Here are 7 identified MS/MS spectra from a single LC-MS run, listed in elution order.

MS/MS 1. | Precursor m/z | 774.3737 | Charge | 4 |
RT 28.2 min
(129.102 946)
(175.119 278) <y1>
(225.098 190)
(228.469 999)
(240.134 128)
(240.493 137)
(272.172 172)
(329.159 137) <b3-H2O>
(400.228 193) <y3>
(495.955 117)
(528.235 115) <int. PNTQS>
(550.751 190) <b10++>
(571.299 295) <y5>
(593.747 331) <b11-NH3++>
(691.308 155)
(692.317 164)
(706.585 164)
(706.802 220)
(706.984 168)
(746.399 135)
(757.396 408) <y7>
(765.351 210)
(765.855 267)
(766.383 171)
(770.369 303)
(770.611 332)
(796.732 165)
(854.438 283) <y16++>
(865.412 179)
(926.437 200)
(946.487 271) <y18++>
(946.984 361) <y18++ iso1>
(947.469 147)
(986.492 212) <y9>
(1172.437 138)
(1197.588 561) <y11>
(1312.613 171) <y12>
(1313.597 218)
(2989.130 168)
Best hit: QAFHSHPGTHCPSPAVKDPNTQSVGNPQR (strong, 90%)
Monoisotopic mass: 3093.4587 Da
Precursor error: +2.2 ppm
Backbone bonds with an ion: 10 of 28
Taxon: Homo sapiens

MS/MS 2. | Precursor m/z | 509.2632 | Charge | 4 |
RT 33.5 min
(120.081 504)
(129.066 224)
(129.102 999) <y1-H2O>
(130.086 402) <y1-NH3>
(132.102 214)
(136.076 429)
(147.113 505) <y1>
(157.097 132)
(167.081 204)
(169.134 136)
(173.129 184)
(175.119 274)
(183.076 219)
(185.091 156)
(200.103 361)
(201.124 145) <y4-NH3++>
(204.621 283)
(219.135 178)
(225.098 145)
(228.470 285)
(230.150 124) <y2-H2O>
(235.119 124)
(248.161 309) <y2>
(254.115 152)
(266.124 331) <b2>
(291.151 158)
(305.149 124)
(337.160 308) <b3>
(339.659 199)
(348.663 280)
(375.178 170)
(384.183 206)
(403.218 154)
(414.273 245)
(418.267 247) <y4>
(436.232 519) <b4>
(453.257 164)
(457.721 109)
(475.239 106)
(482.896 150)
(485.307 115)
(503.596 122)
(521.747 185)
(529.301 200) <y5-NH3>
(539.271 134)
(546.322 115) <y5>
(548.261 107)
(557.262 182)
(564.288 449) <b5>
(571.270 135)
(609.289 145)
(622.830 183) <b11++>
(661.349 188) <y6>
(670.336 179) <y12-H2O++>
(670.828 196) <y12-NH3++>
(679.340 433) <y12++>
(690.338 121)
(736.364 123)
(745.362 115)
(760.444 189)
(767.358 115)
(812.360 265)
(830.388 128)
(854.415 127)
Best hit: HQAVQLPREGQEDQGLTK (very strong, 99%)
Monoisotopic mass: 2033.0290 Da
Precursor error: -2.6 ppm
Backbone bonds with an ion: 11 of 17
Taxon: Homo sapiens

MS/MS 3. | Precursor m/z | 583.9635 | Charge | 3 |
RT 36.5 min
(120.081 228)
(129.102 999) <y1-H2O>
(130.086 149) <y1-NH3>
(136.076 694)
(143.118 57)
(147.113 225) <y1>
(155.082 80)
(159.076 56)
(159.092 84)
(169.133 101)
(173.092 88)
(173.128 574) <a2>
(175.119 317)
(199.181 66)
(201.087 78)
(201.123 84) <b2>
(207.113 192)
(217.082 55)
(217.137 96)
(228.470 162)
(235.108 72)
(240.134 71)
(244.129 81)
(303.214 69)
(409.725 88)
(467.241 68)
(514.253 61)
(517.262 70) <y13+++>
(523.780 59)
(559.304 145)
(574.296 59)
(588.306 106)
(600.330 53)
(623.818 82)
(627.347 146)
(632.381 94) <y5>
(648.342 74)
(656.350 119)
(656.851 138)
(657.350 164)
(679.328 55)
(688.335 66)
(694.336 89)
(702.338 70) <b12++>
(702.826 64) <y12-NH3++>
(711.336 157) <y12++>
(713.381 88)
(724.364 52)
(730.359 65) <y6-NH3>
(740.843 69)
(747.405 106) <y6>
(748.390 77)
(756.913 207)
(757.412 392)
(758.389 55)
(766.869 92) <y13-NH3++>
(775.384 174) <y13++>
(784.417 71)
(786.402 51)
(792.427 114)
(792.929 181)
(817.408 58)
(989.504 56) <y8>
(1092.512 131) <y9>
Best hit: SIKDTICNQDERISK (very strong, 99%)
Monoisotopic mass: 1748.8727 Da
Precursor error: -2.3 ppm
Backbone bonds with an ion: 8 of 14
Taxon: Homo sapiens

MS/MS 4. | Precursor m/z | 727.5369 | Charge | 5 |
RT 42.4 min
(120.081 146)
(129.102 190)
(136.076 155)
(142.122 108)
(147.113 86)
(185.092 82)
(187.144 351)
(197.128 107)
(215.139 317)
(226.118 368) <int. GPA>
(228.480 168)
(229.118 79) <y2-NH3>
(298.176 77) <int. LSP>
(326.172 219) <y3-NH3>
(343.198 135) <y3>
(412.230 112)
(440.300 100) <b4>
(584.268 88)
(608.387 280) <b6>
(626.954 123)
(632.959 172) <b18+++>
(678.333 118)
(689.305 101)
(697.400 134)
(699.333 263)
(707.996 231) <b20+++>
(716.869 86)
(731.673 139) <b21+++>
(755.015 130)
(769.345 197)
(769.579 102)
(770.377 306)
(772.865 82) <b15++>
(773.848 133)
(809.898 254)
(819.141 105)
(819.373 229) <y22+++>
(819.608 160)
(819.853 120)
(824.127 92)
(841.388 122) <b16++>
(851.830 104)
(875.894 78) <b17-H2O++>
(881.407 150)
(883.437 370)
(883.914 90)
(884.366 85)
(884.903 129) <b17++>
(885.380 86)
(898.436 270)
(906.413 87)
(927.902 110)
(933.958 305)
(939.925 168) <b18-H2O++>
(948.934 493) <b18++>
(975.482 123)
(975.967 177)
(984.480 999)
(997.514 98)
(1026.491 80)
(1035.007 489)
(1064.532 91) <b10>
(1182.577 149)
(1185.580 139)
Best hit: RLLGPAPEDDGGHNDHSQPQASQDQDSHTLSPQV (strong, 90%)
Monoisotopic mass: 3632.6476 Da
Precursor error: +0.1 ppm
Backbone bonds with an ion: 11 of 33
Taxon: Homo sapiens

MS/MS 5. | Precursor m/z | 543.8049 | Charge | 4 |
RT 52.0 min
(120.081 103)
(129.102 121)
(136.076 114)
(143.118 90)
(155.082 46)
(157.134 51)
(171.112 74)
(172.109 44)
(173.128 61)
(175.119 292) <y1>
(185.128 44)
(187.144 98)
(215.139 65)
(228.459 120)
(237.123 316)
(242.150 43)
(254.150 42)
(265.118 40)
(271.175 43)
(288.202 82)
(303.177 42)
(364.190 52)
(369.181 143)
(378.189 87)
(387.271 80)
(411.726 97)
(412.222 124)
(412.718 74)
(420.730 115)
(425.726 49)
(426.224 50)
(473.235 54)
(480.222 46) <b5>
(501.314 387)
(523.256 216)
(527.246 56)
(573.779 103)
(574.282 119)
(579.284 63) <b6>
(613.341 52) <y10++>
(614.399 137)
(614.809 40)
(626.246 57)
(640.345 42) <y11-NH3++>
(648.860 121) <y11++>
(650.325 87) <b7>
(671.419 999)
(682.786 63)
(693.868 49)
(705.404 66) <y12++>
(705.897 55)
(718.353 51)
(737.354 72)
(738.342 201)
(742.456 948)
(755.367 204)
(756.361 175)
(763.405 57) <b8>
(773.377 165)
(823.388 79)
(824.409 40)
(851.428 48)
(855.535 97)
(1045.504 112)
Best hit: HADVGVALLANAPERVVERR (strong, 90%)
Monoisotopic mass: 2171.1923 Da
Precursor error: -0.8 ppm
Backbone bonds with an ion: 7 of 19
Taxon: Homo sapiens

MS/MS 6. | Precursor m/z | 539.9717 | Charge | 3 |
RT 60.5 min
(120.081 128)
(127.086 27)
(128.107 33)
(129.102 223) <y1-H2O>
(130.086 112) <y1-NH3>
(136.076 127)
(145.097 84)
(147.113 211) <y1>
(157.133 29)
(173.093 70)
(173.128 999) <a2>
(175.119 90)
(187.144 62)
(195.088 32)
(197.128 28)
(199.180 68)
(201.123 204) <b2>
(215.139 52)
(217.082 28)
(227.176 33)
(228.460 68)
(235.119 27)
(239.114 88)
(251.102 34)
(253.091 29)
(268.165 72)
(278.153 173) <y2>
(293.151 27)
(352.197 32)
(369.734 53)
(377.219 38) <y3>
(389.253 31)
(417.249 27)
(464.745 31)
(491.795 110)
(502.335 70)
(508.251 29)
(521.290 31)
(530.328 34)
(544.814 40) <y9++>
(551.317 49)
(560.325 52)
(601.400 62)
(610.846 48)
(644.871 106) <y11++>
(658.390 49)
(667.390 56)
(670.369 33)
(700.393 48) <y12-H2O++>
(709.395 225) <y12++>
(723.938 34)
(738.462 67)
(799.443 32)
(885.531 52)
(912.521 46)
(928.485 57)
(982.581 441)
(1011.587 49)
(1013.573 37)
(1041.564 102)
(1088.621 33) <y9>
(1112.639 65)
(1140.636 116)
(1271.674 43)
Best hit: SLESINSRLQLVMK (strong, 90%)
Monoisotopic mass: 1616.8920 Da
Precursor error: +0.8 ppm
Backbone bonds with an ion: 6 of 13
Taxon: Homo sapiens

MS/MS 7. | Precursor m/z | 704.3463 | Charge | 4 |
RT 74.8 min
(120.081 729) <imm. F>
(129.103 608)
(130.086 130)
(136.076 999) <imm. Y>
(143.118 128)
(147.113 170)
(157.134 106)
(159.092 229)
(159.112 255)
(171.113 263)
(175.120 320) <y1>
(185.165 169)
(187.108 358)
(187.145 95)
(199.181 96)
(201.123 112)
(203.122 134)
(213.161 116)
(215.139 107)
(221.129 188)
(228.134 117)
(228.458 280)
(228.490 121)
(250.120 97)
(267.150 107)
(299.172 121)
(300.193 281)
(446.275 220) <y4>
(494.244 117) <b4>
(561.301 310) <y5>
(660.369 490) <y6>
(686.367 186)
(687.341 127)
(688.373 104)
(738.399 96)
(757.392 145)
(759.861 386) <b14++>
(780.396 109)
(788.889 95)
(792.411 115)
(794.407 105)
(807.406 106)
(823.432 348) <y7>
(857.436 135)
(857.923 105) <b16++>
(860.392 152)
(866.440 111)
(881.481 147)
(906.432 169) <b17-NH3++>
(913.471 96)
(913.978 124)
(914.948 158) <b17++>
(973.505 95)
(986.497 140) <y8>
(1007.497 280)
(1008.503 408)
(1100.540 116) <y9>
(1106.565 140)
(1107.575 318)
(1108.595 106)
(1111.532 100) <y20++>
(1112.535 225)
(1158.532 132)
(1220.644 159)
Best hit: SMKFVDGLMIHSGDPVNYYVDTAVR (strong, 90%)
Monoisotopic mass: 2813.3517 Da
Precursor error: +1.6 ppm
Backbone bonds with an ion: 10 of 24
Taxon: Homo sapiens
Another precursor seems to contribute: SVIVSQWTNMLK, 2+, precursor 703.38. Ions: 147.113 y1, 187.108 b2, 300.193 b3, 792.411 y6, 1007.497 y8, 1106.565 y9

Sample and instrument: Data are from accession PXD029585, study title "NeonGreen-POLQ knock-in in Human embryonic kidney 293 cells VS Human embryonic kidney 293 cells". Source species: Homo sapiens. Pull-down of endogenously NeonGreen-tagged DNA polymerase theta (Polθ) from nuclear extracts of HEK-293T knock-in cells to identify its binding partners, compared with the same beads incubated in extracts of untagged parental HEK cells. The study addresses how Polθ repairs DNA double-strand breaks in mitosis and interacts with homologous recombination proteins; three independent experiments were analysed. The sample: strain: HEK-293T; material: nuclear extract; extract: mNeonGreen-Trap immunoprecipitation. Proteolysis was carried out with trypsin. The instrument in this experiment was Orbitrap Exploris 480; ions were fragmented by HCD.